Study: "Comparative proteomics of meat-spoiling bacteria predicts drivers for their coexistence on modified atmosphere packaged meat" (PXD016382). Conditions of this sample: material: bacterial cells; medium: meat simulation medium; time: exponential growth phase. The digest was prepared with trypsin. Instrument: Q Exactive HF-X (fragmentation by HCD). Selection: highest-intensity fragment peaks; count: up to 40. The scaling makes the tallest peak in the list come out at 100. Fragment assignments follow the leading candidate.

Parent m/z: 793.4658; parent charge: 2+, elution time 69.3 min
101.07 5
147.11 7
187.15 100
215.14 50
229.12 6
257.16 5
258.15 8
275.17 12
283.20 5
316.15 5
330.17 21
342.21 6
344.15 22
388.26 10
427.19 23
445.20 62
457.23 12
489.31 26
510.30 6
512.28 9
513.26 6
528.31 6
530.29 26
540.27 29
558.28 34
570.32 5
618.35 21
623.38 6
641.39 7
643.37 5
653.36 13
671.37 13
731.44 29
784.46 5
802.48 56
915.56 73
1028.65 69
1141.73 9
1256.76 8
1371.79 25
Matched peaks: y1 +K = 147.11; y2 +Q = 275.17; y3 +L = 388.26; y4 +T = 489.31; y5 +E = 618.35; y6 +L = 731.44; y7 +A = 802.48; y8 +I = 915.56; y9 +I = 1028.65; y10 +I = 1141.73; y11 +D = 1256.76; y12 +D = 1371.79; b2 +TL = 215.14; b3 +D = 330.17; b4 +D = 445.20; b5 +I = 558.28; b6 +I = 671.37; y2-18 = 257.16; y2-17 = 258.15; b4-18 = 427.19; b5-18 = 540.27; b6-18 = 653.36; a2 = 187.15; a5 = 530.29; a6 = 643.37; precursor-18(2+) = 784.46; internal-LD = 229.12; internal-DII = 342.21; internal-LDD = 344.15; internal-LDDI = 457.23; immonium Q = 101.07
Sequences that fit: {"TLDDIIIALETLQK": "99%"}
Chemical formula: C71H124N16O24; Calculated monoisotopic mass: 1584.8974 Da; Mass error: +12.4 ppm; Share of listed intensity explained: 93%; Bonds covered: 12 of 13; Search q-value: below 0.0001; Protein match: DegV family protein (C122C_1288, A0A9Q3SYF3); Organism: Leuconostoc gasicomitatum; Neutral mass: 1584.917 Da